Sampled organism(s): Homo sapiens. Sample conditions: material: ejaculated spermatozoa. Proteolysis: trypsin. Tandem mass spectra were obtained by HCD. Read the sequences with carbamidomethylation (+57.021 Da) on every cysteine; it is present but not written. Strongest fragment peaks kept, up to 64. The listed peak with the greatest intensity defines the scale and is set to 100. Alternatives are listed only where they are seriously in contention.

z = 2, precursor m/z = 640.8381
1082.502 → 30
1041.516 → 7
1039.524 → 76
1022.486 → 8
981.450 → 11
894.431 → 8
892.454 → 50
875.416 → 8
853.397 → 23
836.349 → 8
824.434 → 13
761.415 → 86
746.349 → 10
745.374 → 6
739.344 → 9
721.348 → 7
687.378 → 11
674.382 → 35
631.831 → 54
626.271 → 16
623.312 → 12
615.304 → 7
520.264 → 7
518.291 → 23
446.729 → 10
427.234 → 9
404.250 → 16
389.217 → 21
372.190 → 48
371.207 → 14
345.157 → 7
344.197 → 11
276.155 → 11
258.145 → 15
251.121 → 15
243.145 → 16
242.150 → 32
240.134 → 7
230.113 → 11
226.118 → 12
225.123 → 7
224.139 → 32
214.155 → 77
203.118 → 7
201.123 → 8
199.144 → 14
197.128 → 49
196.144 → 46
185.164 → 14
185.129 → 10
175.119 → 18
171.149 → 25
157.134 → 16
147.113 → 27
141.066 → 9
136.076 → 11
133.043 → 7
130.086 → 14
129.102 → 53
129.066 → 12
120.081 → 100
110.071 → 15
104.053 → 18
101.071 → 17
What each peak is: 147.113 -> y1, 276.155 -> y2, 404.250 -> y3, 518.291 -> y4, 674.382 -> y6, 761.415 -> y7, 892.454 -> y8, 446.729 -> y8(2+), 1039.524 -> y9, 242.150 -> b2, 389.217 -> b3, 520.264 -> b4, 129.102 -> y1-H2O, 130.086 -> y1-NH3, 258.145 -> y2-H2O, 224.139 -> b2-H2O, 225.123 -> b2-NH3, 371.207 -> b3-H2O, 372.190 -> b3-NH3, 745.374 -> b7-H2O, 746.349 -> b7-NH3, 101.071 -> a1, 214.155 -> a2, 631.831 -> p-H2O(2+), 243.145 -> internal-NK, 104.053 -> imm(M), 120.081 -> imm(F)
Best match: QLFMSGVNKEK
Match confidence: 99%
Elemental formula: C56H93N15O17S | Share of listed intensity explained: 63% | Backbone bonds with an ion: 8 of 10 | Protein match: ADP/ATP translocase 4 (SLC25A31, Q9H0C2) | Protein positions: 109-119 | Organism: Homo sapiens